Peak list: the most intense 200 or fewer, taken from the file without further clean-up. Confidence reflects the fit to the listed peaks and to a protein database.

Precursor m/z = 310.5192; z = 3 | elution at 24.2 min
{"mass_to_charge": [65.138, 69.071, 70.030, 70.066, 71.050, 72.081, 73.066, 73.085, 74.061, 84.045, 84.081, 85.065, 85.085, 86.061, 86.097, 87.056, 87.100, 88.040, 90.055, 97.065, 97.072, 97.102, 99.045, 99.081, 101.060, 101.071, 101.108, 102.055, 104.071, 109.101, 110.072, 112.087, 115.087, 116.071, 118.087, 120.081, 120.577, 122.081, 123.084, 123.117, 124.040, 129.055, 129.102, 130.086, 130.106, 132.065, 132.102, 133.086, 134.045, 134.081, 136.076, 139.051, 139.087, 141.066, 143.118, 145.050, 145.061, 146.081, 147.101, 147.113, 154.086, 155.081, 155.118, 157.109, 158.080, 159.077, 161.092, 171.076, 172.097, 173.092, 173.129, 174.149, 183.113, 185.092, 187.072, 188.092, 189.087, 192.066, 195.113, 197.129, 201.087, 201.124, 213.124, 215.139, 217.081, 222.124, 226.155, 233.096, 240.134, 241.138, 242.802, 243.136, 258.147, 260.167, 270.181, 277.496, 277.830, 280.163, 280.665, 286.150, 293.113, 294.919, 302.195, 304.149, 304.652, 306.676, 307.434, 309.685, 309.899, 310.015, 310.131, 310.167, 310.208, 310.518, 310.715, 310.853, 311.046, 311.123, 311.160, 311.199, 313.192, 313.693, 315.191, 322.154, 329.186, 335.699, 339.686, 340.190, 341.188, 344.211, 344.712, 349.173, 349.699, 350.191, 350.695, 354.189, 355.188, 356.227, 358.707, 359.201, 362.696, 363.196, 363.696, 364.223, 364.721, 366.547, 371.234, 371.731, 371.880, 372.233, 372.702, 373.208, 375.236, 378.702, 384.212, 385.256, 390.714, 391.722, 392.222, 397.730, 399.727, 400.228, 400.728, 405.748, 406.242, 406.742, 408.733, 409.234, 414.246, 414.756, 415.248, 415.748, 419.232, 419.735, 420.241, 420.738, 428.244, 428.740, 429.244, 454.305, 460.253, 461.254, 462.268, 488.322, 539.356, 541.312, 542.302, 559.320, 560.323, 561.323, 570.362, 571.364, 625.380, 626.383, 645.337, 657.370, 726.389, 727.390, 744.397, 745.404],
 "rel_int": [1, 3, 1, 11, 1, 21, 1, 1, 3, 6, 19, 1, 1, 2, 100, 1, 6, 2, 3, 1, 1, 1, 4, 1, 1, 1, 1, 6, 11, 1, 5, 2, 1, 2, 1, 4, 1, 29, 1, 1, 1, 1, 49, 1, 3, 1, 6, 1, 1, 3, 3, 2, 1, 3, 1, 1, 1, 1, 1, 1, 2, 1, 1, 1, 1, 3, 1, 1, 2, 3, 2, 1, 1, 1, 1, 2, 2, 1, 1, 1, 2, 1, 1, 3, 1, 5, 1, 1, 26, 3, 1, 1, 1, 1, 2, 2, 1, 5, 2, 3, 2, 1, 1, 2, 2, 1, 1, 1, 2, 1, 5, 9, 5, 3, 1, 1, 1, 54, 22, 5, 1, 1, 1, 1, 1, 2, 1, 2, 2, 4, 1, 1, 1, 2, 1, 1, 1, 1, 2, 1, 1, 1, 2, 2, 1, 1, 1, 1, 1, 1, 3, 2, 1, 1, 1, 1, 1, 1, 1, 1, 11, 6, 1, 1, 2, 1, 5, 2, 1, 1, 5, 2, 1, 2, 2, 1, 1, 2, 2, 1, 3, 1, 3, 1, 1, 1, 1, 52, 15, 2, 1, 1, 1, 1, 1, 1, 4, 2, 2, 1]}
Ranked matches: {"KELNGKQI": "90%"}
Precursor mass error: +1.7 ppm; Matched intensity: 38%; Backbone bonds with an ion: 5 of 7; Observed mass: 928.536 Da
Fragment ions:
m/z 84.045: immonium E-H2O
m/z 84.081: immonium K-NH3
m/z 85.085: immonium K-NH3 isotope
m/z 86.097: immonium L/I
m/z 87.056: immonium N
m/z 87.100: immonium L/I isotope
m/z 101.071: immonium Q
m/z 101.108: a1
m/z 102.055: immonium E
m/z 132.102: y1
m/z 240.134: b2-H2O
m/z 241.138: b2-H2O isotope
m/z 243.136: b4++
m/z 258.147: b2
m/z 280.163: y5++
m/z 280.665: y5++ isotope
m/z 310.518: precursor+++
m/z 310.853: precursor+++ isotope
m/z 335.699: b6++
m/z 371.234: b3
m/z 399.727: b7++
m/z 400.228: b7++ isotope
m/z 400.728: b7++ 2nd isotope
m/z 559.320: y5
m/z 560.323: y5 isotope
m/z 561.323: y5 2nd isotope

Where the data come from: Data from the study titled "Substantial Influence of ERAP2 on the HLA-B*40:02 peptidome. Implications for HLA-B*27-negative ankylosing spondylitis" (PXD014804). The origin of the sample is Homo sapiens. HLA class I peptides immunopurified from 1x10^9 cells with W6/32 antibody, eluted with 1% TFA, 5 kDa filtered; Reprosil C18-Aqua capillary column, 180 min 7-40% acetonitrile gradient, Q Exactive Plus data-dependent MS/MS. Sample details: strain: HMy2.C1R transfected with HLA-B*40:02; material: B lymphoblastoid cells; extract: HLA class I-bound peptides (W6/32 immunoaffinity, acid elution). Note that the peptides were measured with no protease digestion. The spectra were recorded with HCD fragmentation.